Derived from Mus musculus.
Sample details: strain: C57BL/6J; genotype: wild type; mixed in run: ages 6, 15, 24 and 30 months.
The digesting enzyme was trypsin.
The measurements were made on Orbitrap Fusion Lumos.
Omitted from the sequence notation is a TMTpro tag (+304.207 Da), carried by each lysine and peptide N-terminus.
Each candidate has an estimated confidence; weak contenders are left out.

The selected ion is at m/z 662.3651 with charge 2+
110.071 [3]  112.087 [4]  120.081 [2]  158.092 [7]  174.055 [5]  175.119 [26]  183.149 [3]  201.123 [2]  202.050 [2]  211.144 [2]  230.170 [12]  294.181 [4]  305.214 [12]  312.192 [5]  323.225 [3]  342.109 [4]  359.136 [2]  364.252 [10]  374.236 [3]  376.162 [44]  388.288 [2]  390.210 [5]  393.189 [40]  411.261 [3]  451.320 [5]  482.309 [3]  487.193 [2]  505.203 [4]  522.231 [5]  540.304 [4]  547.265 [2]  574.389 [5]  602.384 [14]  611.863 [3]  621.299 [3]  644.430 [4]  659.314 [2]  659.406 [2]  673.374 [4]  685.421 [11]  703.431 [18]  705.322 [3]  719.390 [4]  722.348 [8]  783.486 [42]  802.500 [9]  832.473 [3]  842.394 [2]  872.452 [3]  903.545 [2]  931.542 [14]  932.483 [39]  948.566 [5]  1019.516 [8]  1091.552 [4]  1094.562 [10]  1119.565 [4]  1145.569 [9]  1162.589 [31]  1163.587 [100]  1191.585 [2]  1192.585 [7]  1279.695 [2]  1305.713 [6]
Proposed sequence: SPITVEW[Dioxidation]R
Conf.: probable
Mods: dioxidation on W7
Formula: C53[13C]7H95N13[15N]2O18
Theoretical neutral mass: 1322.7155 Da
Matched intensity: 49%
Cleavages seen: 6 of 7
Ion assignments: {"112.09": "imm(R-NH3)", "158.09": "y1-NH3", "175.12": "y1", "183.15": "internal-PI-CO", "201.12": "internal-TV", "211.14": "internal-PI", "294.18": "internal-PIT-H2O", "305.21": "intact tag", "312.19": "internal-PIT", "364.25": "a1", "376.16": "y2-NH3", "393.19": "y2", "411.26": "internal-PITV", "505.20": "y3-NH3", "522.23": "y3", "540.30": "internal-PITVE", "574.39": "a3", "602.38": "b3", "621.30": "y4", "685.42": "b4-H2O", "703.43": "b4", "705.32": "y5-NH3", "722.35": "y5", "802.50": "b5", "903.55": "a6", "931.54": "b6", "932.48": "y7"}